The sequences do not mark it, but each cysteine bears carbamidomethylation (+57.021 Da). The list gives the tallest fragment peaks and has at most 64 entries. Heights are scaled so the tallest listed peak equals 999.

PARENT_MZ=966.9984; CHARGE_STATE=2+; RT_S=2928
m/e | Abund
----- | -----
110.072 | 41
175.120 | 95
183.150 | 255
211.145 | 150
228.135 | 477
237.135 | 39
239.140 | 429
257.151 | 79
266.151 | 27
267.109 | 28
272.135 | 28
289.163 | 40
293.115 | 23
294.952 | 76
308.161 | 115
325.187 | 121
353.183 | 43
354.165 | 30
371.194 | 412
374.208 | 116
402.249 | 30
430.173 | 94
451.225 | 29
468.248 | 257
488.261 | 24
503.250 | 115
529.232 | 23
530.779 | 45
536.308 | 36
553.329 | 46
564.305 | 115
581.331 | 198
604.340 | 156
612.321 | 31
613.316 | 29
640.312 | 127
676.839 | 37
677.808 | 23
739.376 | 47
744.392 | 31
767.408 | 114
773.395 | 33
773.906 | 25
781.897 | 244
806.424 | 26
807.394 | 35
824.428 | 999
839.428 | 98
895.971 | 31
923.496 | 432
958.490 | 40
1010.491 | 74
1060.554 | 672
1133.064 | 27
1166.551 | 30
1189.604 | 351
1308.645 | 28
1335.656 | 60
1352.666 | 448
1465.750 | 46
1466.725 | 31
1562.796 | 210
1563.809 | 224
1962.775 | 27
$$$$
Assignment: (+42.01)-TINPIYEHVGYTTLNR
Probability: 0.99
Modifications: acetylation on the N-terminus; Share of listed intensity explained: 91%; Protein match: N-chimaerin (CHN1, P15882); Organism: Homo sapiens; Measured neutral mass: 1931.982 Da; Order not shown by the fragments: T1-I2
Peaks accounted for: 824.428 [y7] | 1060.554 [y9] | 228.135 [int(IN)] | 1352.666 [y11] | 923.496 [y8] | 239.140 [b2-H2O] | 371.194 [b3] | 1189.604 [y10] | 468.248 [b4] | 183.150 [int(PI-CO)] | 781.897 [y13++] | 1563.809 [y13 iso1] | 1562.796 [y13] | 581.331 [b5] | 604.340 [y5] | 211.145 [int(PI)] | 640.312 [int(PIYEH)] | 325.187 [int(INP)] | 374.208 [int(PIY)] | 503.250 [int(PIYE)] | 564.305 [b5-NH3] | 767.408 [y6] | 175.120 [y1] | 430.173 [int(YEH)] | 257.151 [b2] | 1010.491 [b8] | 1335.656 [y11-NH3] | 739.376 [int(PIYEHV)] | 1465.750 [y12] | 530.779 [y9++] | 353.183 [b3-H2O] | 110.072 [immonium H] | 289.163 [y2] | 958.490 [prec-NH3++] | 237.135 [int(HV)] | 676.839 [y11++] | 807.394 [y7-NH3] | 773.395 [y13-NH3++] | 744.392 [b6] | 402.249 [y3] | 354.165 [b3-NH3] | 451.225 [b4-NH3] | 272.135 [y2-NH3] | 267.109 [int(EH)] | 806.424 [y7-H2O] | 293.115 [int(YE)]

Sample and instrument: Organism(s): Homo sapiens. The method of fragmentation was HCD.